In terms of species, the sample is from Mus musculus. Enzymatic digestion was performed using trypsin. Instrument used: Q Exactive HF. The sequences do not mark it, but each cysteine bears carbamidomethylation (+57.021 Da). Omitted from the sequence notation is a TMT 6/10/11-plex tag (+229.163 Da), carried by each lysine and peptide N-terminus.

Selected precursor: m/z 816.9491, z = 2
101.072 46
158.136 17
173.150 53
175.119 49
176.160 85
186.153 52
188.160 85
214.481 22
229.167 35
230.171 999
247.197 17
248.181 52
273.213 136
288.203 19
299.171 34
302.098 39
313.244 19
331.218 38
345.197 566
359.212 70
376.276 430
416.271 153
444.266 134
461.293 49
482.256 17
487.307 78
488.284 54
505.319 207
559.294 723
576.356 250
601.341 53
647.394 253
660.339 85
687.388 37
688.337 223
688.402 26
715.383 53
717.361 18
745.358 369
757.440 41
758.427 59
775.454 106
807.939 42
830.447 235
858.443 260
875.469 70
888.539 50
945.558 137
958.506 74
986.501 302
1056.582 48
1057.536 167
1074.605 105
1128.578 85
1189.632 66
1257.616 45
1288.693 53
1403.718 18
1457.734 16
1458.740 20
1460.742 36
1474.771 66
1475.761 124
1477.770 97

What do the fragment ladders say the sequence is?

Precursor m/z 816.9491 at 2+ works out to 1631.884 Da neutral mass.

With water plus a proton (19.018) as the starting point, the y ladder from the C-terminus reads:
y1 376.276: +357.258 = K(+229.16)
y2 505.319: +129.043 = E
y3 576.356: +71.037 = A
y4 647.394: +71.038 = A
y5 775.454: +128.060 = Q
y6 888.539: +113.085 = L/I
y7 945.558: +57.019 = G
y8 1074.605: +129.047 = E
y9 1189.632: +115.027 = D
y10 1288.693: +99.061 = V
End of the y ladder to MH+: 344.20 = D with the terminal +229.16

b series, N-terminal residue first, counted from a proton (1.007):
b1 345.197: +344.190 = D with the terminal +229.16
b2 444.266: +99.069 = V
b3 559.294: +115.028 = D
b4 688.337: +129.043 = E
b5 745.358: +57.021 = G
b6 858.443: +113.085 = L/I
b7 986.501: +128.058 = Q
b8 1057.536: +71.035 = A
b9 1128.578: +71.042 = A
b10 1257.616: +129.038 = E
Taking water and the last b ion from MH+ leaves 357.26 = K(+229.16)

The peptide assignment is DVDEGLQAAEK, for which the calculated mass is 1631.877 Da. Telling L from I takes more than these masses.

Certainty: 99%
Interpreted peaks: 376.276 (y1 +K), 505.319 (y2 +E), 576.356 (y3 +A), 647.394 (y4 +A), 775.454 (y5 +Q), 888.539 (y6 +L), 945.558 (y7 +G), 1074.605 (y8 +E), 1189.632 (y9 +D), 1288.693 (y10 +V), 345.197 (b1 +D), 444.266 (b2 +V), 559.294 (b3 +D), 688.337 (b4 +E), 745.358 (b5 +G), 858.443 (b6 +L), 986.501 (b7 +Q), 1057.536 (b8 +A), 1128.578 (b9 +A), 1257.616 (b10 +E), 487.307 (y2-H2O), 757.440 (y5-H2O), 758.427 (y5-NH3), 1056.582 (y8-H2O), 416.271 (a2), 660.339 (a4), 717.361 (a5), 830.447 (a6), 958.506 (a7), 807.939 (p-H2O 2+), 299.171 (int GLQ), 302.098 (int DEG), 101.072 (Imm-Q), 230.171 (whole tag)